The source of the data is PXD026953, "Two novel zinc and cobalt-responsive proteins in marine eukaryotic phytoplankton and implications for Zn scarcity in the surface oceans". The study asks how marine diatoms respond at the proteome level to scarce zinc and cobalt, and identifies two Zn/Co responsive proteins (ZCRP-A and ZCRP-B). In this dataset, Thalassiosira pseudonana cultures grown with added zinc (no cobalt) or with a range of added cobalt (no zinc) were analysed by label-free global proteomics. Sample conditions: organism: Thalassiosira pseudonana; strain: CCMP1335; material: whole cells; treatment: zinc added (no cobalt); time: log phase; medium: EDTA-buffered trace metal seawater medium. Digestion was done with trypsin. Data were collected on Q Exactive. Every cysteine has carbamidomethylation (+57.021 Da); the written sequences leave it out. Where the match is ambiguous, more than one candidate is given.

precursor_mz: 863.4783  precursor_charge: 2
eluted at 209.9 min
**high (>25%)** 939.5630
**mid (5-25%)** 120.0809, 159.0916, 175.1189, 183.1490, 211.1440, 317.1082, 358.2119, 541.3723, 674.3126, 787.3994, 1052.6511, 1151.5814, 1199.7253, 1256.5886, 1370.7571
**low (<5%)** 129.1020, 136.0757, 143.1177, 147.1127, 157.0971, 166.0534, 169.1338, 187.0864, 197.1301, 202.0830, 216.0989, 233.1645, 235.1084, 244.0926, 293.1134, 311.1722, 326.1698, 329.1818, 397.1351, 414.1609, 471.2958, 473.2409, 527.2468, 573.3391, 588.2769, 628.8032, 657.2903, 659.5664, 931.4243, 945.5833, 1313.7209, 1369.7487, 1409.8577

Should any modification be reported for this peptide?
No, nothing to report.

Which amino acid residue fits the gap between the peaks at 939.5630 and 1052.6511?
The match is leucine or isoleucine (L/I): gap 113.0881, residue mass 113.0841.

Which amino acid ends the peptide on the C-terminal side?
The residue is arginine (R).

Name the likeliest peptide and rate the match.
SNDPLFIPVAVGLLDR (99%)

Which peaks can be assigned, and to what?
175.1189 (y1); 573.3391 (y5); 939.5630 (y9); 1052.6511 (y10); 1199.7253 (y11); 1409.8577 (y13); 202.0830 (b2); 317.1082 (b3); 414.1609 (b4); 527.2468 (b5); 674.3126 (b6); 787.3994 (b7); 397.1351 (b4-NH3); 657.2903 (b6-NH3); 129.1020 (VG-CO internal); 157.0971 (VG internal); 169.1338 (PV-CO internal); 183.1490 (PL-CO internal); 197.1301 (PV internal); 211.1440 (PL internal); 326.1698 (DPL internal); 358.2119 (PLF internal); 471.2958 (PLFI internal); 473.2409 (DPLF internal); 120.0809 (imm(F))
Probably mixed in: ADGIGGFYSGFLPILAK, 2+, precursor 863.46. Ions: 147.1127 (y1); 244.0926 (b3); 541.3723 (y5); 945.5833 (y9); 1369.7487 (y13)